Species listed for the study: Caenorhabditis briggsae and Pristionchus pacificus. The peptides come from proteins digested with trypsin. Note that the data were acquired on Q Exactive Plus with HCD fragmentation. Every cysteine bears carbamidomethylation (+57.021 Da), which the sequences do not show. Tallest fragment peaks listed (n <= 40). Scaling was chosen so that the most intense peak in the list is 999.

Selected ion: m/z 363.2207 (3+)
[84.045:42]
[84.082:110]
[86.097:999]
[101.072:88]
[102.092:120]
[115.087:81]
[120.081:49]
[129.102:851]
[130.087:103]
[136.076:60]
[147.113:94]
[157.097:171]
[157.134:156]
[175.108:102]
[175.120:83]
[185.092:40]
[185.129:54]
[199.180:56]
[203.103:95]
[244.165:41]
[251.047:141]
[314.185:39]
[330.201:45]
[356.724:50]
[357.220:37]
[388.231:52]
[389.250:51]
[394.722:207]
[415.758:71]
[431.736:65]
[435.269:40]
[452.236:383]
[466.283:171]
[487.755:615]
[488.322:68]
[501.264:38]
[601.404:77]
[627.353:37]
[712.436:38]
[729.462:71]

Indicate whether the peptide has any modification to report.
No, nothing to report.

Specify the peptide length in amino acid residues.
Residues: 10.

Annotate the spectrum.
mz,ion
86.097,immonium L/I
129.102,a2
466.283,y8++
157.097,b2
84.082,immonium K-NH3
130.087,y1-NH3
175.108,int(TT-CO)
203.103,int(TT)
147.113,y1
101.072,immonium Q
601.404,y5
729.462,y6
415.758,y7++
488.322,y4
389.250,y3
356.724,y6-NH3++
84.045,immonium Q-NH3
185.092,int(TT-H2O)
712.436,y6-NH3
357.220,precursor-H2O+++

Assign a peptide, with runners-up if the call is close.
GVTTQIVNKK
Certainty: 0.99
Alternatives: none in contention

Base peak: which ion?
The signal at m/z 86.097 is annotated immonium L/I: the immonium ion of leucine or isoleucine.

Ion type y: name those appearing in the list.
y1, y3, y4, y5, y6, y7 and y8.

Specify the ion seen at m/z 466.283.
m/z 466.283 is identified as y8++, representing the last 8 residues (TTQIVNKK), charge 2+.

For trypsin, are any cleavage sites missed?
It contains 1, located after K9.